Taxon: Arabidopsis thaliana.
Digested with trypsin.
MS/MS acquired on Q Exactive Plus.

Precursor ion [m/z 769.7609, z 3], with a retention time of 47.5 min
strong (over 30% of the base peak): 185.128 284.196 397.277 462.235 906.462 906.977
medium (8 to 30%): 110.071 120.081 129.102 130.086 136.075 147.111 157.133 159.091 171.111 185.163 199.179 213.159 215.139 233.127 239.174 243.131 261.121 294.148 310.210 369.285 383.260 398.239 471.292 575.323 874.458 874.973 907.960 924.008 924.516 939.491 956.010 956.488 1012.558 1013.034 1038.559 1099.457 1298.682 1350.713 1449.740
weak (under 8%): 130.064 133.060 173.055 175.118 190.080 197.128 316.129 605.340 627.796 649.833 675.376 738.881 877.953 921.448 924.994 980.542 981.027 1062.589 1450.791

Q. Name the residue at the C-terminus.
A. The residue is lysine (K).

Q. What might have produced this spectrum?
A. IAVLVGTITDDLRVHEIPAM[+15.9949]K (confidence 99%)

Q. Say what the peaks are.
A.
- b3, 284.196
- b2, 185.128
- y4, 462.235
- y16++, 906.462
- b4, 397.277
- internal-VL-CO, 185.163
- y4-CH4SO, 398.239
- y17++, 956.010
- a2, 157.133
- internal-VL, 213.159
- internal-TI, 215.139
- internal-AVLV, 383.260
- y1-H2O, 129.102
- y1, 147.111
- y18++, 1012.558
- a4, 369.285
- imm. H, 110.071
- y5, 575.323
- y2, 294.148
- internal-EI, 243.131
- y1-NH3, 130.086
- internal-AV, 171.111
- internal-PAM[+15.9949], 316.129
- y15++, 877.953
- internal-TI-H2O, 197.128
- y18-CH4SO++, 980.542
- y10++, 605.340